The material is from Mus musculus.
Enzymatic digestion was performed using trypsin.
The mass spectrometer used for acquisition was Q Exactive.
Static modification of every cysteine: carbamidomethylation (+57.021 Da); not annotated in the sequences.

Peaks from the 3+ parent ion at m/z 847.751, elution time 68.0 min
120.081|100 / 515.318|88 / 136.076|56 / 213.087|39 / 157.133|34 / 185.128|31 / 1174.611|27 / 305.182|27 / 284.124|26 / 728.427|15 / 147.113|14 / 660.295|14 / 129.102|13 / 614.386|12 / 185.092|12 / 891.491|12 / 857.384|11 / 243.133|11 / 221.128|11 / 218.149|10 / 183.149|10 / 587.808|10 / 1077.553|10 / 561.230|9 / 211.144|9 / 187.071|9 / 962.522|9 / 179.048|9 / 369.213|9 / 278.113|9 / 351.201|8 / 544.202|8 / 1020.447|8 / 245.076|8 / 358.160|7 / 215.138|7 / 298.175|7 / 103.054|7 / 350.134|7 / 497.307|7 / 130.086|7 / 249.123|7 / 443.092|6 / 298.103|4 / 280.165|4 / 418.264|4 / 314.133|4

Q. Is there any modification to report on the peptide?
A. The answer is no.

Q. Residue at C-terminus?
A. Lysine [K].

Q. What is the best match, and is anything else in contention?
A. ALIEDEGEYVFTPDAYNVPLSAK (0.99)

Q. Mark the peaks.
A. 147.11 (y1) | 218.15 (y2) | 305.18 (y3) | 418.26 (y4) | 515.32 (y5) | 614.39 (y6) | 728.43 (y7) | 891.49 (y8) | 962.52 (y9) | 1077.55 (y10) | 1174.61 (y11) | 587.81 (y11++) | 185.13 (b2) | 857.38 (b8) | 1020.45 (b9) | 129.10 (y1-H2O) | 130.09 (y1-NH3) | 497.31 (y5-H2O) | 157.13 (a2) | 183.15 (internal PL-CO) | 185.09 (internal PD-CO) | 187.07 (internal EG) | 211.14 (internal PL) | 213.09 (internal PD) | 215.14 (internal IE-CO) | 221.13 (internal FT-CO) | 243.13 (internal IE) | 245.08 (internal ED) | 249.12 (internal FT) | 278.11 (internal YN) | 280.17 (internal PLS-H2O) | 284.12 (internal PDA) | 298.18 (internal PLS) | 314.13 (internal TPD) | 350.13 (internal GEY) | 358.16 (internal IED) | 369.21 (internal PLSA) | 561.23 (internal PDAYN) | 660.30 (internal PDAYNV) | 120.08 (imm(F)) | 136.08 (imm(Y))

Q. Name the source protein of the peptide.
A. Myosin-binding protein C, slow-type (Mybpc1, A0A571BEN1), residues 480 to 502.

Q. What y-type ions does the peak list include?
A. y1, y2, y3, y4, y5, y6, y7, y8, y9, y10 and y11.

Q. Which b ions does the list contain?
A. b2, b8 and b9.

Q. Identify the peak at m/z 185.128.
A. m/z 185.128 is labelled b2, which refers to the first 2 residues (AL), charge 1+.